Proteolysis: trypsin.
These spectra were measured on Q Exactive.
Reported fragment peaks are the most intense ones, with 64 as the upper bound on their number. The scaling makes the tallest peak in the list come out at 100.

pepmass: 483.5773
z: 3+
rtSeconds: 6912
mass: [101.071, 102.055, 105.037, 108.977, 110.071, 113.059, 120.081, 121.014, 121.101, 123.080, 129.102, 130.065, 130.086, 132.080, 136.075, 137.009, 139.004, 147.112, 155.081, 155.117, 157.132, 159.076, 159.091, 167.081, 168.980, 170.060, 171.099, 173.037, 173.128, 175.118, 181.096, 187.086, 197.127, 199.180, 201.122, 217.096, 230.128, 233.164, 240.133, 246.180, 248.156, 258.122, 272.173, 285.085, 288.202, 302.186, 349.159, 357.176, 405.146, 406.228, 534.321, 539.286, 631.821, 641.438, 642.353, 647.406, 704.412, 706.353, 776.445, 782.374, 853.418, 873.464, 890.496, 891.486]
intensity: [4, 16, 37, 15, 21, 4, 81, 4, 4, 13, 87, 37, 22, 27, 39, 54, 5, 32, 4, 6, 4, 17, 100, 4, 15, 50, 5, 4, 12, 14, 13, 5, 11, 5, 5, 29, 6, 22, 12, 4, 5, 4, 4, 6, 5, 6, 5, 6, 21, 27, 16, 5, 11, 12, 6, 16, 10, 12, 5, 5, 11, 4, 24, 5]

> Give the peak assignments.
y1	147.112
y2	248.156
y4	406.228
y5	534.321
y6	647.406
y7	776.445
y8	890.496
y11(2+)	631.821
y1-H2O	129.102
y1-NH3	130.086
y8-NH3	873.464
internal NEL	357.176
immonium E	102.055
immonium W	159.091

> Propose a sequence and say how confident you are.
WDAWNELKGTTK
Estimated probability: 0.99